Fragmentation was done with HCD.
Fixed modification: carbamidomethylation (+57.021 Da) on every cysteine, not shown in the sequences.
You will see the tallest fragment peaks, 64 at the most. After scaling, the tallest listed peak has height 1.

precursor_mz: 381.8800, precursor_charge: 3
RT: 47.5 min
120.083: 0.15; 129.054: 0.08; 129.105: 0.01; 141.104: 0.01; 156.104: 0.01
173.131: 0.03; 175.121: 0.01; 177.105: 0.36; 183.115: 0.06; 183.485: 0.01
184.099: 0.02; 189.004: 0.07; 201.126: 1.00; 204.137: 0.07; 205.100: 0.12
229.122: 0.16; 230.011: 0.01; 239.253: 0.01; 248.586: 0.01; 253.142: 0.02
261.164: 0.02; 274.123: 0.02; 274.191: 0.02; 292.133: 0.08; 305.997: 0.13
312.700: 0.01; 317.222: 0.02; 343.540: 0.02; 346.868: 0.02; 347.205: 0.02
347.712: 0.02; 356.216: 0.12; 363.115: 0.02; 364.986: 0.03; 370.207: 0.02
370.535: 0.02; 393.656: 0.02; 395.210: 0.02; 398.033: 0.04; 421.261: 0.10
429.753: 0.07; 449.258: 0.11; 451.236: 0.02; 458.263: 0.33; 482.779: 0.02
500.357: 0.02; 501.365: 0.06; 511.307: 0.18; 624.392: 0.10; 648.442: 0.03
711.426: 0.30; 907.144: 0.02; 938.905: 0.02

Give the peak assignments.
201.126 = a2, 177.105 = internal GF-CO, 458.263 = y9²⁺, 711.426 = y7, 511.307 = y5, 229.122 = b2, 120.083 = imm F, 205.100 = internal GF, 356.216 = y7²⁺, 449.258 = y9-H2O²⁺, 421.261 = internal LGHL, 624.392 = y6, 292.133 = internal GFS, 204.137 = y2, 429.753 = y8²⁺, 395.210 = internal SLGH, 274.123 = internal GFS-H2O, 317.222 = y3, 343.540 = y10³⁺, 129.105 = y1-H2O, 312.700 = y6²⁺

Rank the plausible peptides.
- DLGFSLGHLGK - 0.99